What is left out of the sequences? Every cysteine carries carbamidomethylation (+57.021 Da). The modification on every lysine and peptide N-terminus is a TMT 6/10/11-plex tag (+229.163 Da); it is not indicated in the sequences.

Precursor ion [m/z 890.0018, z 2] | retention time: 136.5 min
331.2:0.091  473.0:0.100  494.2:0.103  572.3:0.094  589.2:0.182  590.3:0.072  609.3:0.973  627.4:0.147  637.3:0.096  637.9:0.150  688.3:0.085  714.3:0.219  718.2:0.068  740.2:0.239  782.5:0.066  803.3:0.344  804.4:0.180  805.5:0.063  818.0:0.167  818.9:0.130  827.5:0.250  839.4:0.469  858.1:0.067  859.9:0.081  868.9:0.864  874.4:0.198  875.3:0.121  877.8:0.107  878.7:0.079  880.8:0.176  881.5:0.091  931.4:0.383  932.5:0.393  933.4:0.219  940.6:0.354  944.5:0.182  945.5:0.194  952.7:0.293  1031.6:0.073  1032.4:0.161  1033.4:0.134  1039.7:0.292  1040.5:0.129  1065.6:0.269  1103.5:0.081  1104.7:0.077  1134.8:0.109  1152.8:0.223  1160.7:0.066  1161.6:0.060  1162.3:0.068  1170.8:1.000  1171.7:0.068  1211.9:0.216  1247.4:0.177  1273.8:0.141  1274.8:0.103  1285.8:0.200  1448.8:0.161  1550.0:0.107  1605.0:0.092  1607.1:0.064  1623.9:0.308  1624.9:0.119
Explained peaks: y5+ at 627.4, y6+ at 714.3, y7+ at 827.5, y8+ at 940.6, y9+ at 1039.7, y10+ at 1170.8, y11+ at 1285.8, y12+ at 1448.8, b1+ at 331.2, b2+ at 494.2, b3+ at 609.3, b4+ at 740.2, b5+ at 839.4, b6+ at 952.7, b7+ at 1065.6, b12+ at 1605.0, b8-H2O+ at 1134.8, b8+ or y10-H2O+ at 1152.8, prec-H2O++ at 880.8, y9+ 13C at 1040.5, y10+ 13C at 1171.7
Peptide: TYN[+0.9840]MVIISPILER, probability 99%
Formula: C78[13C]4H136N17[15N]O23S | Monoisotopic mass: 1777.9851 Da | Backbone bonds with an ion: 9 of 12 | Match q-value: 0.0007 | Source protein: Beta-alanine synthase (PAPYR_7641, A0ABQ8UCJ0) | Precursor neutral mass: 1777.989 Da

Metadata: Origin (species): Paratrimastix pyriformis. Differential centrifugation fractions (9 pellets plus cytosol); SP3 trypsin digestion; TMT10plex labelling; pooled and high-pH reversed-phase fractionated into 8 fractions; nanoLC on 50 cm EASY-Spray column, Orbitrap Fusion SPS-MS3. Sample details: material: cells; tmt channels: differential centrifugation subcellular fractions (LOPIT). Digestion was done with trypsin. Spectra were acquired by CID fragmentation; the instrument was Orbitrap Fusion. MS2 resolution: low (0.5 m/z tolerance).